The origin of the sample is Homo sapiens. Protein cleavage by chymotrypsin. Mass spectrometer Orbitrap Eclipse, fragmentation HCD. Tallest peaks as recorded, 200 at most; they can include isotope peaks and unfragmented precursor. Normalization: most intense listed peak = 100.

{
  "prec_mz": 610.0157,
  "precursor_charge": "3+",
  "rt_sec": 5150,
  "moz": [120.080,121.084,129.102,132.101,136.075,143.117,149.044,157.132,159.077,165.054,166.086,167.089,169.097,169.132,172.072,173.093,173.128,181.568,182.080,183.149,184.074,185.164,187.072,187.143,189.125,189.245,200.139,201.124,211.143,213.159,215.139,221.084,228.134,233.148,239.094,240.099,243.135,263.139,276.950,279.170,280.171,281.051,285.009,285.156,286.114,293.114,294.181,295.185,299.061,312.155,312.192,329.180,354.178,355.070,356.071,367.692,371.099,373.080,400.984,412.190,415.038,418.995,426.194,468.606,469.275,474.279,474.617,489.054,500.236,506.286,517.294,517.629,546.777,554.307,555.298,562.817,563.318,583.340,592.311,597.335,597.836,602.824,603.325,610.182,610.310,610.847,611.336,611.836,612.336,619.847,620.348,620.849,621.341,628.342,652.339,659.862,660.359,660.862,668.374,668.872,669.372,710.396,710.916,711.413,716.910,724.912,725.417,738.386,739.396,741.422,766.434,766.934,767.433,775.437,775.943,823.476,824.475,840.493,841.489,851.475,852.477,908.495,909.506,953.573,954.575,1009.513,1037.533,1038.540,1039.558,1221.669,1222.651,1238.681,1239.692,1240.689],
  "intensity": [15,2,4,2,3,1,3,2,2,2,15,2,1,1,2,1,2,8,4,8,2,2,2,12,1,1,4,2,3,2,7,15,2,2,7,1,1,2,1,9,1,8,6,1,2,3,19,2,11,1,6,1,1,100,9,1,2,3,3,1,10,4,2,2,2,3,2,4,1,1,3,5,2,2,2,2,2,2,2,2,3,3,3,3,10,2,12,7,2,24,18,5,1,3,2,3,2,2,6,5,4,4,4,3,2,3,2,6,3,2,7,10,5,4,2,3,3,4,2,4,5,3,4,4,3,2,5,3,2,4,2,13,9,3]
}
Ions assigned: 120.080: imm F | 121.084: imm F iso1 | 166.086: y1 | 167.089: y1 iso1 | 200.139: b2 | 279.170: y2 | 280.171: y2 iso1 | 285.156: int ING | 286.114: int NGN | 294.181: int PIT-H2O | 295.185: int PIT-H2O iso1 | 312.155: b3-NH3 | 312.192: int PIT | 329.180: b3 | 426.194: b4-NH3 | 554.307: b11-NH3 2+ | 562.817: b11 2+ | 563.318: b11 2+ iso1 | 619.847: b12 2+ | 620.348: b12 2+ iso1 | 620.849: b12 2+ iso2 | 628.342: b6 | 659.862: b13-NH3 2+ | 660.359: b13-NH3 2+ iso1 | 660.862: b13-NH3 2+ iso2 | 668.374: b13 2+ | 668.872: b13 2+ iso1 | 669.372: b13 2+ iso2 | 724.912: b14 2+ | 725.417: b14 2+ iso1 | 741.422: b7 | 766.434: b15-H2O 2+ | 766.934: b15-H2O 2+ iso1 | 767.433: b15-H2O 2+ iso2 | 775.437: b15 2+ | 775.943: b15 2+ iso1 | 823.476: b8-NH3 | 824.475: b8-NH3 iso1 | 840.493: b8 | 841.489: b8 iso1 | 953.573: b9 | 954.575: b9 iso1 | 1221.669: b12-NH3 | 1238.681: b12 | 1239.692: b12 iso1 | 1240.689: b12 iso2
Assignment: KAENGKLVINGNPITIF
Est. probability: 99%
Lower-ranked matches: n/a
Mods: none | Molecular formula: C83H138N22O24 | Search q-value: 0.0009 | Source protein: Glyceraldehyde-3-phosphate dehydrogenase (GAPDH, P04406) | Protein positions: 61-77 | Protein's organism: Homo sapiens | Observed mass: 1827.025 Da | Peptide ends: one end was not made by the enzyme